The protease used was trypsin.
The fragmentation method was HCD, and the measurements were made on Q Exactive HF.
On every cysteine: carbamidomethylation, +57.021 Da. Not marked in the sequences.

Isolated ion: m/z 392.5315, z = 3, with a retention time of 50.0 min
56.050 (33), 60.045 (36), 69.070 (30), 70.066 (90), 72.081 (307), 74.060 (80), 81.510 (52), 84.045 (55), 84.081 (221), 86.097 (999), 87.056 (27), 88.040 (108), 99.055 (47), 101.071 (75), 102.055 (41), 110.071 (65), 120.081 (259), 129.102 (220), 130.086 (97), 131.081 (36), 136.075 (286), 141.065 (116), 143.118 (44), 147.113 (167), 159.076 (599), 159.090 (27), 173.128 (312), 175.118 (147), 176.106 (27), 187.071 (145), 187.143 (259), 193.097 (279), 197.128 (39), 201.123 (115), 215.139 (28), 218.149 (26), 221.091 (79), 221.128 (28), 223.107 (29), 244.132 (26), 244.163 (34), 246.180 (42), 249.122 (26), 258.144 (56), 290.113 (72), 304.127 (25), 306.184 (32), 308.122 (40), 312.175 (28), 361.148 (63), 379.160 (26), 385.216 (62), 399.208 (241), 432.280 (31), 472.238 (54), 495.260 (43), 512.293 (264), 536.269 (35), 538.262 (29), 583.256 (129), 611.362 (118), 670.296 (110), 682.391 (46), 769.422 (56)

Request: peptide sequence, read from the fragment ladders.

Since the precursor at m/z 392.5315 has charge 3+, its neutral mass is 1174.573 Da.

y ladder, starting at 19.018 for water plus a proton, read from the C-terminus:
y1 175.118: +156.100 = R
y2 312.175: +137.057 = H
y3 399.208: +87.033 = S
y4 512.293: +113.085 = L/I
y5 611.362: +99.069 = V
y6 682.391: +71.029 = A
y7 769.422: +87.031 = S
MH+ exceeds the last y ion by 406.16, corresponding to an unassigned stretch

Combined: [406.16]SAVLSHR. These steps give only the mass of each gap. Each L may be isoleucine.

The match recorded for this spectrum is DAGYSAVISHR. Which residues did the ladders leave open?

- DAGY: calculated 406.149, observed 406.16
Peptide mass: 1174.573 Da (calculated).

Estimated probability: 99%
Fragment assignments:
ion	m/z
immonium S	60.045
immonium V	72.081
immonium L/I	86.097
a1	88.040
immonium H	110.071
immonium Y	136.075
a2	159.076
int(IS-CO)	173.128
y1	175.118
b2	187.071
int(GY-CO)	193.097
int(IS)	201.123
int(GY)	221.091
int(SAV)	258.144
int(GYS-H2O)	290.113
y5++	306.184
int(GYS)	308.122
y2	312.175
int(AGYS)	379.160
y7++	385.216
y3	399.208
y9++	495.260
y4	512.293
y5	611.362
y6	682.391
y7	769.422